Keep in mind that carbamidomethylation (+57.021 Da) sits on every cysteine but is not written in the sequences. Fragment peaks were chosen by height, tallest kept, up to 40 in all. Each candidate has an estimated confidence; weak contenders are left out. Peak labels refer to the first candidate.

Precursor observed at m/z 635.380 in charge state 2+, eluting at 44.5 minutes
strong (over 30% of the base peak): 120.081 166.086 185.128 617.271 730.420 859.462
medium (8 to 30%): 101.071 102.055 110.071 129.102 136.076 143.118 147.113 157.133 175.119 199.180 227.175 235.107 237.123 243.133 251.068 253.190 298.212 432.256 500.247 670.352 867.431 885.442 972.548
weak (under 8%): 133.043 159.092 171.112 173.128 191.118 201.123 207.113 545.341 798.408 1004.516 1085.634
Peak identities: 175.119 is y1 +R | 432.256 is y4 +ASV | 545.341 is y5 +L | 730.420 is y7 +GQ | 859.462 is y8 +E | 972.548 is y9 +L | 1085.634 is y10 +L | 185.128 is b2 +LA | 298.212 is b3 +L | 157.133 is a2 | 101.071 is imm Q | 102.055 is imm E
Sequences that fit:
#1 LALLEGQLASVR, probability 99%
Modified residues: none
Formula: C56H100N16O17
Calculated mass: 1268.7452 Da
Bonds covered: 7 of 11
Measured neutral mass: 1268.745 Da
Order not fixed by the main ion series: L1-A2, G6-Q7, A9-V11

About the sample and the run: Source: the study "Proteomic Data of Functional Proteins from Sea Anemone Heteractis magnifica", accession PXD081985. Conditions of this sample: organism: Heteractis magnifica; material: tentacle tissue. The proteins were cleaved with trypsin. MS/MS on Q Exactive, fragmentation by HCD.